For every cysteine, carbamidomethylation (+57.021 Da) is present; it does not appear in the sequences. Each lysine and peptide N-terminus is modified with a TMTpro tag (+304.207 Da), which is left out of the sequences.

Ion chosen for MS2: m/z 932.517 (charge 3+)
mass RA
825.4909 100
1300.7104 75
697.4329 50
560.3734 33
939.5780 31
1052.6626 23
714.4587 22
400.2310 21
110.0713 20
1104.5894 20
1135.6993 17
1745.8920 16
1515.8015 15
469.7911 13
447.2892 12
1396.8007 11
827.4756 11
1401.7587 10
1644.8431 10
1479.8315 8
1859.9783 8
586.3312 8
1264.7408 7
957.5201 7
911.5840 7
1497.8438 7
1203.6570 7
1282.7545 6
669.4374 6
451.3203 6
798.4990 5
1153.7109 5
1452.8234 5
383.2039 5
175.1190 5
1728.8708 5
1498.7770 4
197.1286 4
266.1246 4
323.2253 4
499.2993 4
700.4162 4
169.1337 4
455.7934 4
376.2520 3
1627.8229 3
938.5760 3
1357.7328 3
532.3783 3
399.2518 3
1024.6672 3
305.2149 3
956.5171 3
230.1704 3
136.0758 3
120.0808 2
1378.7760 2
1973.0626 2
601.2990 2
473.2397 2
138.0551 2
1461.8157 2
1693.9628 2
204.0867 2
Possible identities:
  AAIHQILTENTPVFEQLSVPQR, 99%
Chemical formula: C119[13C]7H204N32[15N]2O37
Theoretical neutral mass: 2794.5302 Da
Precursor neutral mass: 2794.529 Da
Assignments: immonium H (110.0713), immonium F (120.0808), int(PV-CO) (169.1337), y(1) (175.1190), int(PV) (197.1286), int(HQ) (266.1246), whole tag (305.2149), b(1) (376.2520), y(3)-NH3 (383.2039), y(3) (400.2310), b(2) (447.2892), b(6)++ (469.7911), int(PVFE) (473.2397), y(4) (499.2993), a(3) (532.3783), b(3) (560.3734), y(5) (586.3312), int(PVFEQ) (601.2990), a(4) (669.4374), b(4) (697.4329), b(5) (825.4909), y(7) (827.4756), b(6) (938.5760), y(8) (956.5171), b(10)-NH3 (1378.7760)

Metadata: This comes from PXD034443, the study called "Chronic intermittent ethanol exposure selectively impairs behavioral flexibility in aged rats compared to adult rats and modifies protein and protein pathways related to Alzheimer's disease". Source species: Rattus norvegicus. Sample details: material: hippocampus; time: young adult (8 weeks old at start); tmt mix: ethanol gavage and water gavage rats; fraction: 11. The digesting enzyme was trypsin. Analysis was carried out on Q Exactive HF.